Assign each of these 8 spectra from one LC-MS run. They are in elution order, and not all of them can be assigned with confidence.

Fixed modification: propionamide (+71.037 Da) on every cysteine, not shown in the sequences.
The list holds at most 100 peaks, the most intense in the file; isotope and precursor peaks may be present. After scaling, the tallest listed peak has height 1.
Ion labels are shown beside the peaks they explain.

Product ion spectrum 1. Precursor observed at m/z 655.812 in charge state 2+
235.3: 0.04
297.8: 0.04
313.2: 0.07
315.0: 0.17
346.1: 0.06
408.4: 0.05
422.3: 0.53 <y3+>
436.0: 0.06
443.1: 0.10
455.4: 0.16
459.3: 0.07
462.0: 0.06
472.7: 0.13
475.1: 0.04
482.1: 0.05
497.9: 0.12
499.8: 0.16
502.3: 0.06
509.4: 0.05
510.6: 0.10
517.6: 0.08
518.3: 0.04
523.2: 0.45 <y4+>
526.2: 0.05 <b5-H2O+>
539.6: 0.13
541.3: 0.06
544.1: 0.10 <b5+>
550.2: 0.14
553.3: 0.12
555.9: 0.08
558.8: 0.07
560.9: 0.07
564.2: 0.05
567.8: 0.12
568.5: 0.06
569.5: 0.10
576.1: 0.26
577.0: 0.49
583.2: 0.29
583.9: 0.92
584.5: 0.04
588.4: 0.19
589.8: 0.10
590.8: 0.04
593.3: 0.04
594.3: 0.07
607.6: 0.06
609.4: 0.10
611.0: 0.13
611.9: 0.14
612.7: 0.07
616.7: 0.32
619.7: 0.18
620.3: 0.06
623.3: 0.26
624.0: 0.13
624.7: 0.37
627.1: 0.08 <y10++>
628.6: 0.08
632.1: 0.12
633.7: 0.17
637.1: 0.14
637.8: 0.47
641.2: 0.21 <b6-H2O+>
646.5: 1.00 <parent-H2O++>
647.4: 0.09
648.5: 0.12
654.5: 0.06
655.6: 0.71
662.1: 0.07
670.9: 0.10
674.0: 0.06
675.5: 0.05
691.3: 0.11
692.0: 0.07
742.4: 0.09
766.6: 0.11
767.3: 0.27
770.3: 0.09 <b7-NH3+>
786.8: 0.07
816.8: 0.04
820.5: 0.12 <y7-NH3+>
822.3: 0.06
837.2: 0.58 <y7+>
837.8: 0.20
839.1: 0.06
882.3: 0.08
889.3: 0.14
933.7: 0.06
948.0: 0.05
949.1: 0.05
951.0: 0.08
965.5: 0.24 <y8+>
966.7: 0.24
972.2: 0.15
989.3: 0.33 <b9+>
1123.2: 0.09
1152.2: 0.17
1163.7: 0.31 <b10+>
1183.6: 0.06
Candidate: GTWQADKTTCK selected as M+1 - secure, 99%
Molecular formula: C55H88N16O19S
Bonds covered: 8 of 10
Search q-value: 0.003
Protein's organism: Desulfovibrio falkowii

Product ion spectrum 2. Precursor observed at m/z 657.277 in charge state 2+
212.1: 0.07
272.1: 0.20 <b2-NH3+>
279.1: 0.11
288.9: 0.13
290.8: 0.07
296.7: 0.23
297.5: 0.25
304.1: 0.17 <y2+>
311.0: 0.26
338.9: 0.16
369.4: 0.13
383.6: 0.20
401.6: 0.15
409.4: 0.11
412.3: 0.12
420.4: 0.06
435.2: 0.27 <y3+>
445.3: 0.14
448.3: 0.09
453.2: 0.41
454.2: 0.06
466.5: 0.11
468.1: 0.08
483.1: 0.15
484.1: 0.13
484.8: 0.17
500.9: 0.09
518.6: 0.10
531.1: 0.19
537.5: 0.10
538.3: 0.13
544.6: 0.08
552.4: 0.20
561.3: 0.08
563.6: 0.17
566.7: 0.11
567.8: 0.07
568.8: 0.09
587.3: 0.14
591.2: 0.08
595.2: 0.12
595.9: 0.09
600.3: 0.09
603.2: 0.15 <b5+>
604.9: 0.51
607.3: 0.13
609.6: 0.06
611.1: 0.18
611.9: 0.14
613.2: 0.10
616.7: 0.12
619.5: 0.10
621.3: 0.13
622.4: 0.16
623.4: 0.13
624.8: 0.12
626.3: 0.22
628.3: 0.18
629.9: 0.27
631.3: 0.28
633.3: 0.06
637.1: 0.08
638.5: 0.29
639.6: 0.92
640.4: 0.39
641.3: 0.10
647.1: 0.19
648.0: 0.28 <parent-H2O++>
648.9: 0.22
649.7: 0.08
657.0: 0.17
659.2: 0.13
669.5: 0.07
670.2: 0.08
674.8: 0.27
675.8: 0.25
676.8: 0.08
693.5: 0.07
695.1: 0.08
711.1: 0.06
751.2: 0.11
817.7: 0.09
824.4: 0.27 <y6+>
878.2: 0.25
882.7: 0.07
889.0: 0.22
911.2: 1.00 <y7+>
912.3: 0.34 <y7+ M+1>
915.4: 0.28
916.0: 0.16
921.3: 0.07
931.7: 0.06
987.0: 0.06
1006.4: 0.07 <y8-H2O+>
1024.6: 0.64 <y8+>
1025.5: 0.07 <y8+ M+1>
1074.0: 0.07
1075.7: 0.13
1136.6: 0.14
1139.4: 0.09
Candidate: NCISNM[+15.9949]QMER selected as M+1 - probable, 95%
Molecular formula: C49H85N17O19S3
Bonds covered: 6 of 9
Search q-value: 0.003
Protein's organism: Desulfovibrio falkowii

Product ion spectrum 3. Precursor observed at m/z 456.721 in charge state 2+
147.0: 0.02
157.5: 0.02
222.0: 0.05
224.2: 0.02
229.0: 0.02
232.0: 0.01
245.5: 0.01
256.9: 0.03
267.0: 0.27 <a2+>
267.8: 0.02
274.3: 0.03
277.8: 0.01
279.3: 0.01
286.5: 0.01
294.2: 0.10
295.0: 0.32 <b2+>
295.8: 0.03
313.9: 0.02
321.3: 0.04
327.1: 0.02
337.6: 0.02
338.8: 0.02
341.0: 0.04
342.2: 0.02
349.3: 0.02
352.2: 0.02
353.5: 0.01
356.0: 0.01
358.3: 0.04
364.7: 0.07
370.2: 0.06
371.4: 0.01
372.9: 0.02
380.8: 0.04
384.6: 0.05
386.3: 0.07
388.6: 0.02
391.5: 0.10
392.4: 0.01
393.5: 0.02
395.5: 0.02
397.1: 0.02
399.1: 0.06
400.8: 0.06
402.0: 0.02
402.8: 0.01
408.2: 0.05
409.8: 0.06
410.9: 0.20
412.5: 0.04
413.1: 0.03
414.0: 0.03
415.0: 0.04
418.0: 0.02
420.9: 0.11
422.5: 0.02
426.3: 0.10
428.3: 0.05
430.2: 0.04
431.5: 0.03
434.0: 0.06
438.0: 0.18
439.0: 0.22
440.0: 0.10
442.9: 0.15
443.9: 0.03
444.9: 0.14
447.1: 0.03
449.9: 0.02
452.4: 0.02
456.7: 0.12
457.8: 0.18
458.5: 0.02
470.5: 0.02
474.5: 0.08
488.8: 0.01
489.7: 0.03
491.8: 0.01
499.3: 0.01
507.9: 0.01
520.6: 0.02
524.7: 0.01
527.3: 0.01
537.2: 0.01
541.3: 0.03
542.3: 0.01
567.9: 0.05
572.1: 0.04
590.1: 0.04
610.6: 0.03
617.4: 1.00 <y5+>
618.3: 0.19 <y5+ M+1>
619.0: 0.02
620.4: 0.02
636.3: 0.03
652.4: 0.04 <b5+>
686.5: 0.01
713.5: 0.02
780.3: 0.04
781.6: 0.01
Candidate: MYPEMIK selected as M+1 - secure, 98%
Molecular formula: C41H66N8O11S2
Bonds covered: 2 of 6
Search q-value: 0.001
Protein's organism: Desulfovibrio falkowii

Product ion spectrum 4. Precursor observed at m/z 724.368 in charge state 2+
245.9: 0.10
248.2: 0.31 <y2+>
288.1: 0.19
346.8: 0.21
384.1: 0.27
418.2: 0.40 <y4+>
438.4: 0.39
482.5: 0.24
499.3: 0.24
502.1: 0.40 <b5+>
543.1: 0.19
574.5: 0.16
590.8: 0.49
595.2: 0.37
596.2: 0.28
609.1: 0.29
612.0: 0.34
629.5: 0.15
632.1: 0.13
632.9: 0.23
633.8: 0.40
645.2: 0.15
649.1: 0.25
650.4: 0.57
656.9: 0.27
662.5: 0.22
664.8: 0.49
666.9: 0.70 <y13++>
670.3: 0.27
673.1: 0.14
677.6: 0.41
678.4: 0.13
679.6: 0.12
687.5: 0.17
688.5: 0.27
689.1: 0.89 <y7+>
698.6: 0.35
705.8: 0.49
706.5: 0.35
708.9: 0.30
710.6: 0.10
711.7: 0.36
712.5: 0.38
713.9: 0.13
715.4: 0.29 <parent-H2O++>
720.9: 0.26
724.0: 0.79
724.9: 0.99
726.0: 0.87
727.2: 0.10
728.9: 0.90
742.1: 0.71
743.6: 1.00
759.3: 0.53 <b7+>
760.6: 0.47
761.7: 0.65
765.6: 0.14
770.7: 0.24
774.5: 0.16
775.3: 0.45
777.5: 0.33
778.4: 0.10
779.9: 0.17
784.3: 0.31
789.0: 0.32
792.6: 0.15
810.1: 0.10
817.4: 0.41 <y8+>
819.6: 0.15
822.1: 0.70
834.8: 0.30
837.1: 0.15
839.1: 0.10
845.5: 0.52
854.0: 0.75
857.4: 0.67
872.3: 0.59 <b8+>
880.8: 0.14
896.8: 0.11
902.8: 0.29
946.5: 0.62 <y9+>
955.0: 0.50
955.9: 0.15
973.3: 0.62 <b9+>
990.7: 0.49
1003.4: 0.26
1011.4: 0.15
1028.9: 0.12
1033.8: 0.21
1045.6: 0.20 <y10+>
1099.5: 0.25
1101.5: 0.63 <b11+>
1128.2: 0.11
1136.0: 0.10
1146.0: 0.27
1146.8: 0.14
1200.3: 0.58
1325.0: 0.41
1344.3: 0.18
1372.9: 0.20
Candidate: N[+0.9840]GETVEQITGAVTK - secure, 99%
Molecular formula: C60H102N16O25
Bonds covered: 10 of 13
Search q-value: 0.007
Protein's organism: Desulfovibrio falkowii

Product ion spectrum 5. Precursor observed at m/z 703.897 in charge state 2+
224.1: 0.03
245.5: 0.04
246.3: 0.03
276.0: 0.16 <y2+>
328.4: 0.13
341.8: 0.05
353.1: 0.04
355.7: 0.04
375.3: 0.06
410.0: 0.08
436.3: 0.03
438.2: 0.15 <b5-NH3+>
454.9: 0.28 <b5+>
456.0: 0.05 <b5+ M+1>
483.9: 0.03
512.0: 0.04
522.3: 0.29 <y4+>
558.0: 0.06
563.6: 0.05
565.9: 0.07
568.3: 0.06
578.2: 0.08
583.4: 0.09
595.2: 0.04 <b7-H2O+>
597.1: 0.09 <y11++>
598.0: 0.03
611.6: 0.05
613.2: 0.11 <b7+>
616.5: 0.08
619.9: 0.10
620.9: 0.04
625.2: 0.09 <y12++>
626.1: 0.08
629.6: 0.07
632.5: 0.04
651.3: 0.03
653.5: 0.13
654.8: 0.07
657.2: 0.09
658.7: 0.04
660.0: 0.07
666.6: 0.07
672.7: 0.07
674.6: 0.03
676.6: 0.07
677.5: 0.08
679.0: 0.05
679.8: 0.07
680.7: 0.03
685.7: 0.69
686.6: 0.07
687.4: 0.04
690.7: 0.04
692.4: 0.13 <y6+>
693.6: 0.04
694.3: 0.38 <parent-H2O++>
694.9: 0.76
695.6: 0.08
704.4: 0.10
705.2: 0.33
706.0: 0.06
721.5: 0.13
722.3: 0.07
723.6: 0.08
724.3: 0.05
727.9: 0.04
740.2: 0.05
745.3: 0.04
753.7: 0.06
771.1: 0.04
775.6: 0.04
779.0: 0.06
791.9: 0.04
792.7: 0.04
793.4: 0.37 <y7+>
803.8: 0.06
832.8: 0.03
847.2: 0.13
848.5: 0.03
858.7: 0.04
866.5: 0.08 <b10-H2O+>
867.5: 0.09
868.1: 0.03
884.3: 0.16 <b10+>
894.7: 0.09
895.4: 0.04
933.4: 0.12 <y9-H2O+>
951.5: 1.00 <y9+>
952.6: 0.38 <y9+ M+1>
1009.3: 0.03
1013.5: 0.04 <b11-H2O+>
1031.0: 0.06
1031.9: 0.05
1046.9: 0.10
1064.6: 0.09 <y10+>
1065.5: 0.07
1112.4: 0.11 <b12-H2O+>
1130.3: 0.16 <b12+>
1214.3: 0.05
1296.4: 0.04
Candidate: VGGQIGTTGIFVTR selected as M+1 - secure, 99%
Molecular formula: C62H104N18O19
Bonds covered: 8 of 13
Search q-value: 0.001
Protein's organism: Desulfovibrio falkowii

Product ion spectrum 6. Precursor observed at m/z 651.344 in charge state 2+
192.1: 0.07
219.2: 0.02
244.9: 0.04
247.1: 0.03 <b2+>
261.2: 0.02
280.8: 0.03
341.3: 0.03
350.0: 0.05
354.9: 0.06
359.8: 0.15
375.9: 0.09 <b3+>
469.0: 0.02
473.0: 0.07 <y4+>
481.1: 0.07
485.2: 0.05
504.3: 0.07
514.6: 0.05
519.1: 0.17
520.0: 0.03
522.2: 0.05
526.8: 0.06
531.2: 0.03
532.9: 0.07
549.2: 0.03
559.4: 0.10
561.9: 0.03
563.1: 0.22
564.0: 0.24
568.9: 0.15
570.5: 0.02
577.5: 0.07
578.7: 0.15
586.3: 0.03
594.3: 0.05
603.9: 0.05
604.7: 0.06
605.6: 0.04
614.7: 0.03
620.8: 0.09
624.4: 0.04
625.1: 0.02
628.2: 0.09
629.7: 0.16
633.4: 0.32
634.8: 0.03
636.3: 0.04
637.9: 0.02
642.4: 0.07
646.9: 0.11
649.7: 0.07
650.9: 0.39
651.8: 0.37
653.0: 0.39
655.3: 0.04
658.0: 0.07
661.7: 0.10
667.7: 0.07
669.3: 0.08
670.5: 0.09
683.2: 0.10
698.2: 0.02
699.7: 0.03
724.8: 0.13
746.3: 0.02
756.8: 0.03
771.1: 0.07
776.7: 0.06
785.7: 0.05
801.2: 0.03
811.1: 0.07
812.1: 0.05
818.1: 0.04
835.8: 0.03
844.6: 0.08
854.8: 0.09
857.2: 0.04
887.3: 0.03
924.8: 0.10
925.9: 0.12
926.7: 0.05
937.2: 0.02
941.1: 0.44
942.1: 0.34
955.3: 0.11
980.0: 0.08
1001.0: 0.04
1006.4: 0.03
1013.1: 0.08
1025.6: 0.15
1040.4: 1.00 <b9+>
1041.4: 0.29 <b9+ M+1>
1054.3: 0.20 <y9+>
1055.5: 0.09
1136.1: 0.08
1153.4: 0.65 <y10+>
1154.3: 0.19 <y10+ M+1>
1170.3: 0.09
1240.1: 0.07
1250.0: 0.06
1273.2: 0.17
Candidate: FVELDHSIVLE selected as M+1 - probable, 95%
Molecular formula: C60H93N13O19
Bonds covered: 5 of 10
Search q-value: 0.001
Protein's organism: Desulfovibrio falkowii

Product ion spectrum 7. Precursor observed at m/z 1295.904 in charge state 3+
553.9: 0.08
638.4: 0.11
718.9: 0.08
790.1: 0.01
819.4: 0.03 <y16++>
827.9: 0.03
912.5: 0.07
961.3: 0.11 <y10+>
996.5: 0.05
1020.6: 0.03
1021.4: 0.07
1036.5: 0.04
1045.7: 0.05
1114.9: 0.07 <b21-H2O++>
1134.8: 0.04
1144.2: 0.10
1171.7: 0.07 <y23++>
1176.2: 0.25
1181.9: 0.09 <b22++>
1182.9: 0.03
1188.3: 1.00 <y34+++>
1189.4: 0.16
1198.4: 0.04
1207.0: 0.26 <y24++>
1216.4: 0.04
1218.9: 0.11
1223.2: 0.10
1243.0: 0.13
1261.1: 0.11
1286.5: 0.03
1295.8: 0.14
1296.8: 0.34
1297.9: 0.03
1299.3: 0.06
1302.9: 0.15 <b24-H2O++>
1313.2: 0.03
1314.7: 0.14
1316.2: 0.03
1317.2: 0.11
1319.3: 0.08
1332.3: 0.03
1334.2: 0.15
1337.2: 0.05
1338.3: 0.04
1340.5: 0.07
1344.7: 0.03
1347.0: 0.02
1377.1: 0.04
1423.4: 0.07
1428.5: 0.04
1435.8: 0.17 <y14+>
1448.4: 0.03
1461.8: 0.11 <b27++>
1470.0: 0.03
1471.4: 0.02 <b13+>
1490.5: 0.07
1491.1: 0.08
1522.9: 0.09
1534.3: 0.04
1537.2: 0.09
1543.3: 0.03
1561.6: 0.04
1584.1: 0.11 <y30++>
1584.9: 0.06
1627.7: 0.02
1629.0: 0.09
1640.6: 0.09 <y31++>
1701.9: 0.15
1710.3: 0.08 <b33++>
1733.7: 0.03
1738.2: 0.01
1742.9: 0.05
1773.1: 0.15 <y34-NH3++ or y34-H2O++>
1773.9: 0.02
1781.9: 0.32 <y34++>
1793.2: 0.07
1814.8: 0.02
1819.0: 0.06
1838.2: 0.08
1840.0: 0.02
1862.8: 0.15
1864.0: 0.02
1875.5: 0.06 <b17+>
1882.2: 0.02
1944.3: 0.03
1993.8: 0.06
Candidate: SAYPGQITSNMFCAGYLEGGKDSCQGDSGGPVVCSGK selected as M+2 - favoured, 80%; alternatively SAYPGQITSN[+0.9840]MFCAGYLEGGKDSCQGDSGGPVVCSGK selected as M+1 - outside chance, 5%
Deamidation and a 13C precursor both add about 1 Da.
Protein's organism: Bos taurus

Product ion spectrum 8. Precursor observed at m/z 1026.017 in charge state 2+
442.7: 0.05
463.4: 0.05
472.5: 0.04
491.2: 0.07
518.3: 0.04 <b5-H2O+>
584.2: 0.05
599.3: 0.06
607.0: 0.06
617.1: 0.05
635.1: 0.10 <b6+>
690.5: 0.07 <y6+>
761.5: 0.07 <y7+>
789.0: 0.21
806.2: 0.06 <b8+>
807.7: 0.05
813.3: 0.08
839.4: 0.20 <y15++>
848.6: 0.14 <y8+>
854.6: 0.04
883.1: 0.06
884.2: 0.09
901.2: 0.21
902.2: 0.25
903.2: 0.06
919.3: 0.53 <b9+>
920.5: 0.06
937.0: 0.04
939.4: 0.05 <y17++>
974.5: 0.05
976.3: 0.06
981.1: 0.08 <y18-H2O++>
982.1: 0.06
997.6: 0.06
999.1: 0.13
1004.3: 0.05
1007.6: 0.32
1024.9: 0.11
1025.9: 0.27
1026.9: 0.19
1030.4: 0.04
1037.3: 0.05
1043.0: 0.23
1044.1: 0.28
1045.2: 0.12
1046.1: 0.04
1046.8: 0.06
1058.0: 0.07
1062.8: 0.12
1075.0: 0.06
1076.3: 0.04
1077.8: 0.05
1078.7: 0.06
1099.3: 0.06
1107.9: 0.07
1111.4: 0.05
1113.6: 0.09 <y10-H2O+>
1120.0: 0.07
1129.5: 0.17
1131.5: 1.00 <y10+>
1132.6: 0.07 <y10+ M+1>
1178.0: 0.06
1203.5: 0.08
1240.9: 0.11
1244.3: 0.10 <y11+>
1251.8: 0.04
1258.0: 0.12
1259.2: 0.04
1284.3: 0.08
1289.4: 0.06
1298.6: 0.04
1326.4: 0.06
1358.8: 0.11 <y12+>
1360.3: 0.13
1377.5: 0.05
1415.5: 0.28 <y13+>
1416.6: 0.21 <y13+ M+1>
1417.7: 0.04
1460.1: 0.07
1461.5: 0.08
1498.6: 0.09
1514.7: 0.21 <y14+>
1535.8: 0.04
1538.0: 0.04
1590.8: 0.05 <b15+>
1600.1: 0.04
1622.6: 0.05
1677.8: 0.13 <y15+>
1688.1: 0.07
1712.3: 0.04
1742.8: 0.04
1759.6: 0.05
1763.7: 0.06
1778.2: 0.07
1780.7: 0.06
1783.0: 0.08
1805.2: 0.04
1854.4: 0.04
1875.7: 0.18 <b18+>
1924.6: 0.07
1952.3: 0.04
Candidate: ATSIYVGNLPWSATEDAVR selected as M+1 - secure, 99%
Molecular formula: C91H140N24O30
Bonds covered: 12 of 18
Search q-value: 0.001
Protein's organism: Desulfovibrio falkowii

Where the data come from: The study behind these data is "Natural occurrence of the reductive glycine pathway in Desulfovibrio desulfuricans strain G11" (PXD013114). The sample originates from Desulfovibrio falkowii. Sample details: strain: G11 (DSM 7057); material: cells; medium: heterotrophic (acetate/H2/CO2/sulphate); time: late exponential phase. The digestion used trypsin. Instrument = LTQ Orbitrap; fragmentation = CID. Fragment masses are of low resolution, good to about 0.5 m/z.